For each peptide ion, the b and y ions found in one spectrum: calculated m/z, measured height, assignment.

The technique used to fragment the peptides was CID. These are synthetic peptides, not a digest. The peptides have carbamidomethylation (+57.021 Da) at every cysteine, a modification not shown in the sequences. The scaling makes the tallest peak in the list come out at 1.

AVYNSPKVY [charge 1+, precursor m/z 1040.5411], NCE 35
'859.467','1.000' <b8>
'506.297','0.293' <y4>
'870.436','0.156' <y7>
'760.399','0.113' <b7>
'535.251','0.105' <b5>
'707.372','0.063' <y6>
'593.329','0.057' <y5>
'409.245','0.028' <y3>
'969.504','0.011' <y8>
'632.304','0.010' <b6>
'448.219','0.005' <b4>
'334.176','0.002' <b3>

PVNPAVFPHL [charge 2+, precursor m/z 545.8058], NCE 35
'780.440','1.000' <y7>
'894.483','0.788' <y8>
'311.171','0.523' <b3>
'513.282','0.469' <y4>
'578.330','0.318' <b6>
'480.259','0.307' <b9 2+>
'447.745','0.306' <y8 2+>
'197.128','0.212' <b2>
'366.214','0.172' <y3>
'269.161','0.139' <y2>
'725.398','0.117' <b7>
'612.350','0.104' <y5>
'390.724','0.081' <y7 2+>
'479.261','0.073' <b5>
'683.388','0.073' <y6>
'993.552','0.037' <y9>
'822.451','0.028' <b8>
'408.224','0.021' <b4>
'497.279','0.010' <y9 2+>
'959.510','0.004' <b9>
'342.197','0.003' <y6 2+>
'306.679','0.001' <y5 2+>

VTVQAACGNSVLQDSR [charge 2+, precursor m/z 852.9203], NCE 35
'618.321','1.000' <y5>
'1135.516','0.870' <y10>
'975.485','0.634' <y9>
'1206.553','0.582' <y11>
'505.237','0.485' <y4>
'1277.590','0.449' <y12>
'752.862','0.404' <y14 2+>
'703.328','0.392' <y13 2+>
'804.421','0.345' <y7>
'1087.520','0.284' <b11>
'1328.663','0.246' <b13>
'377.178','0.243' <y3>
'1200.604','0.227' <b12>
'717.389','0.210' <y6>
'901.420','0.167' <b9>
'730.355','0.150' <b7>
'918.464','0.150' <y8>
'499.287','0.135' <b5>
'1443.690','0.129' <b14>
'988.452','0.128' <b10>
'262.151','0.118' <y2>
'570.325','0.104' <b6>
'1405.649','0.072' <y13>
'787.377','0.066' <b8>
'428.250','0.062' <b4>
'1530.722','0.052' <b15>
'639.299','0.051' <y12 2+>
'568.262','0.039' <y10 2+>
'803.386','0.032' <y15 2+>
'488.246','0.032' <y9 2+>
'603.780','0.016' <y11 2+>
'1504.717','0.014' <y14>
'300.192','0.013' <b3>

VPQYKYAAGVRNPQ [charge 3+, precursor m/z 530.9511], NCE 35
'746.389','1.000' <y13 2+>
'697.862','0.813' <y12 2+>
'670.363','0.616' <y6>
'633.833','0.595' <y11 2+>
'674.362','0.525' <b12 2+>
'514.273','0.317' <y4>
'741.400','0.253' <y7>
'488.250','0.218' <b4>
'488.254','0.218' <y9 2+>
'613.342','0.212' <y5>
'244.129','0.200' <y2>
'461.245','0.195' <b8 2+>
'425.727','0.177' <b7 2+>
'617.341','0.137' <b11 2+>
'489.756','0.127' <b9 2+>
'371.204','0.121' <y7 2+>
'335.685','0.118' <y6 2+>
'616.345','0.105' <b5>
'850.446','0.086' <b7>
'197.128','0.085' <b2>
'552.301','0.083' <y10 2+>
'722.888','0.075' <b13 2+>
'307.174','0.059' <y5 2+>
'921.483','0.058' <b8>
'812.437','0.047' <y8>
'390.208','0.039' <b6 2+>
'978.504','0.039' <b9>
'779.409','0.038' <b6>
'539.290','0.033' <b10 2+>
'406.722','0.031' <y8 2+>
'975.501','0.028' <y9>
'358.172','0.026' <y3>
'325.187','0.025' <b3>
'308.676','0.006' <b5 2+>
'1077.573','0.002' <b10>
'1103.596','0.001' <y10>

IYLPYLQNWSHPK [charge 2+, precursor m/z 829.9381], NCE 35
'635.322','1.000' <y10 2+>
'1269.637','0.476' <y10>
'691.864','0.475' <y11 2+>
'896.437','0.154' <y7>
'768.379','0.104' <y6>
'773.396','0.100' <y12 2+>
'1009.521','0.089' <y8>
'1415.711','0.087' <b11>
'654.336','0.070' <y5>
'277.155','0.070' <b2>
'1172.585','0.055' <y9>
'763.439','0.051' <b6>
'650.355','0.044' <b5>
'390.239','0.042' <b3>
'468.257','0.035' <y4>
'708.359','0.030' <b11 2+>
'381.224','0.028' <y3>
'487.292','0.025' <b4>
'1191.620','0.022' <b9>
'1382.722','0.021' <y11>
'244.166','0.021' <y2>
'891.497','0.020' <b7>
'586.796','0.018' <y9 2+>
'1005.540','0.011' <b8>
'1278.652','0.011' <b10>
'505.264','0.009' <y8 2+>
'448.722','0.008' <y7 2+>
'1512.763','0.006' <b12>
'384.693','0.005' <y6 2+>

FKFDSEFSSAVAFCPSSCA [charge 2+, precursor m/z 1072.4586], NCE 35
'1245.579','1.000' <b11>
'1463.684','0.691' <b13>
'899.339','0.689' <y8>
'681.233','0.577' <y6>
'521.202','0.481' <y5>
'1623.715','0.408' <b14>
'1316.616','0.389' <b12>
'828.302','0.229' <y7>
'998.407','0.190' <y9>
'1027.935','0.160' <b18 2+>
'1146.510','0.158' <b10>
'901.409','0.149' <b7>
'1243.508','0.114' <y12>
'988.441','0.084' <b8>
'754.341','0.064' <b6>
'1606.651','0.063' <y15>
'1156.476','0.053' <y11>
'1390.577','0.044' <y13>
'623.293','0.038' <b11 2+>
'538.240','0.038' <b9 2+>
'538.266','0.038' <b4>
'1807.800','0.027' <b16>
'732.346','0.025' <b13 2+>
'625.298','0.024' <b5>
'1868.747','0.020' <y17>
'1519.619','0.020' <y14>
'812.361','0.018' <b14 2+>
'423.239','0.012' <b3>
'337.118','0.011' <y3>
'1721.678','0.009' <y16>
'424.150','0.008' <y4>

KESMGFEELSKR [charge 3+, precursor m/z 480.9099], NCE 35
'656.814','1.000' <y11 2+>
'592.292','0.643' <y10 2+>
'469.700','0.265' <b8 2+>
'390.246','0.238' <y3>
'503.330','0.166' <y4>
'632.373','0.146' <y5>
'316.690','0.128' <y5 2+>
'680.307','0.076' <b6>
'809.350','0.074' <b7>
'761.415','0.061' <y6>
'252.169','0.059' <y4 2+>
'938.392','0.056' <b8>
'533.239','0.047' <b5>
'381.211','0.042' <y6 2+>
'175.119','0.042' <y1>
'548.776','0.038' <y9 2+>
'303.214','0.033' <y2>
'454.745','0.023' <y7 2+>
'258.145','0.020' <b2>
'965.505','0.018' <y8>
'195.627','0.013' <y3 2+>
'405.179','0.010' <b7 2+>
'908.484','0.008' <y7>
'483.256','0.008' <y8 2+>
'1138.509','0.005' <b10>
'345.177','0.005' <b3>
'569.758','0.004' <b10 2+>
'1051.476','0.003' <b9>
'340.657','0.003' <b6 2+>
'1096.546','0.002' <y9>
'526.242','0.002' <b9 2+>
'152.111','0.001' <y2 2+>
'173.092','0.001' <b3 2+>
'267.123','0.001' <b5 2+>
'129.576','0.001' <b2 2+>